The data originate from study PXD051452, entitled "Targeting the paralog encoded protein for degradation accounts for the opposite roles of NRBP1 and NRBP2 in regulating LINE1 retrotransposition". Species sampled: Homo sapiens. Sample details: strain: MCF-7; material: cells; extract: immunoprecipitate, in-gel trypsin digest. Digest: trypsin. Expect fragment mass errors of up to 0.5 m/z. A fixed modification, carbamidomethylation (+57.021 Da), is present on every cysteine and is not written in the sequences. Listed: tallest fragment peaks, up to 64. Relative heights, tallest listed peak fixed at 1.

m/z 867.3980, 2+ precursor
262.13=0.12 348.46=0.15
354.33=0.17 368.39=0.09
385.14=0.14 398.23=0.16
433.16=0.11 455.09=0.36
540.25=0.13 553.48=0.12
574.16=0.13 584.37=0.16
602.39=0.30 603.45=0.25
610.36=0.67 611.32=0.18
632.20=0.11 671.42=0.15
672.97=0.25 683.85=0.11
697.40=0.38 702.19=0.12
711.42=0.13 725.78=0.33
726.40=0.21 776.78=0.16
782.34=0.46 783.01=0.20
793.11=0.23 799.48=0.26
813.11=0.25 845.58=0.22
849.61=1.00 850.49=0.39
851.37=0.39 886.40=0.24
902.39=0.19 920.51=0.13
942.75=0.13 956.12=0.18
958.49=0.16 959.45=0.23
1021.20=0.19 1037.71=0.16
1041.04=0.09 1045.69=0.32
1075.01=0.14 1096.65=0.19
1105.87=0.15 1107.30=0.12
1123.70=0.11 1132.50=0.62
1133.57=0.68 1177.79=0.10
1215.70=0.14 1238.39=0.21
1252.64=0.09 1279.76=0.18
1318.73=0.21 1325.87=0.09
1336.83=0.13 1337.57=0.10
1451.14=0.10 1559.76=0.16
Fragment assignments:
- 610.36: y6
- 1132.50: y12
- 782.34: y17++
- 697.40: y7
- 455.09: b6
- 725.78: y16++
- 1045.69: y11
- 602.39: b7
- 1318.73: y14-H2O
- 611.32: y6 M+1
- 1279.76: y13
- 584.37: b7-H2O
- 958.49: y10
- 1037.71: b12
- 1559.76: b18
- 398.23: b5
- 671.42: b8-H2O
- 1336.83: y14
- 553.48: y5
- 262.13: y2
Likeliest peptide: [+26.0157]-GSLGGGFSSGGFSGGSFSR
Confidence: probable
Mods: an acetaldehyde adduct on the N-terminus
Theoretical neutral mass: 1732.7805 Da
Mass error: +0.5 ppm
Share of listed intensity explained: 38%
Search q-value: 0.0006
Taxon: Homo sapiens
Neutral mass: 1732.781 Da